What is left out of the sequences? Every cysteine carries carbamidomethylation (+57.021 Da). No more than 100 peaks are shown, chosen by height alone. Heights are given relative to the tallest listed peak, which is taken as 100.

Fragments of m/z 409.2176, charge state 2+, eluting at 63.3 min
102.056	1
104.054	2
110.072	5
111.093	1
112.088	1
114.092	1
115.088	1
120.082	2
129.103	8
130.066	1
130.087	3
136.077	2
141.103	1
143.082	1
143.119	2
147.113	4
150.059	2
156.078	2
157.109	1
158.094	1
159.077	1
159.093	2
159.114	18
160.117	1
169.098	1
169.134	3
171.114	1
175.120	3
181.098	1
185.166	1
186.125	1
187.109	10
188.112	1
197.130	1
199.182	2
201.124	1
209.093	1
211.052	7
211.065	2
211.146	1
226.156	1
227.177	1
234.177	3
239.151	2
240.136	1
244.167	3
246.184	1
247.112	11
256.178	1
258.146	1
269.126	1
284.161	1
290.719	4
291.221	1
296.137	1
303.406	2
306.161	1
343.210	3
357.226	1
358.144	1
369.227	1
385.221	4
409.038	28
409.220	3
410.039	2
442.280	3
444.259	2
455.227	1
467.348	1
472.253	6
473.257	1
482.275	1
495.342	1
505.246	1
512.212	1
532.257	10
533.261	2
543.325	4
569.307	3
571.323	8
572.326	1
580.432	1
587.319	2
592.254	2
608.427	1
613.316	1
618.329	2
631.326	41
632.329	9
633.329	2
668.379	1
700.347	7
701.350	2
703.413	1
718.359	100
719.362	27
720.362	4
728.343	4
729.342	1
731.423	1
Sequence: VSVREPM
Probability: 99%
Chemical formula: C34H60N10O11S | Calculated mass: 816.4164 Da | Share of listed intensity explained: 67% | From protein: ATP synthase subunit alpha, mitochondrial (blw, P35381) | Protein's organism: Drosophila melanogaster | Precursor neutral mass: 816.421 Da
Peak labels: 102.06 = imm(E), 104.05 = imm(M), 112.09 = imm(R-17), 150.06 = y1, 159.11 = a2, 160.12 = a2 iso1, 169.10 = b2-18, 187.11 = b2, 188.11 = b2 iso1, 247.11 = y2, 256.18 = internal VR, 343.21 = internal SVR, 358.14 = y3-18, 385.22 = internal VRE, 409.22 = parent^2, 442.28 = b4, 472.25 = internal SVRE, 473.26 = internal SVRE iso1, 482.28 = internal VREP, 532.26 = y4, 533.26 = y4 iso1, 543.33 = a5, 571.32 = b5, 572.33 = b5 iso1, 613.32 = y5-18, 631.33 = y5, 632.33 = y5 iso1, 633.33 = y5 iso2, 668.38 = b6, 700.35 = y6-18, 701.35 = y6-18 iso1, 718.36 = y6, 719.36 = y6 iso1, 720.36 = y6 iso2

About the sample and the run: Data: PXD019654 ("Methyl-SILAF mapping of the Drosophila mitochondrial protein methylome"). The sample derives from Drosophila melanogaster. Cleaved with trypsin. Fragmentation was carried out by HCD.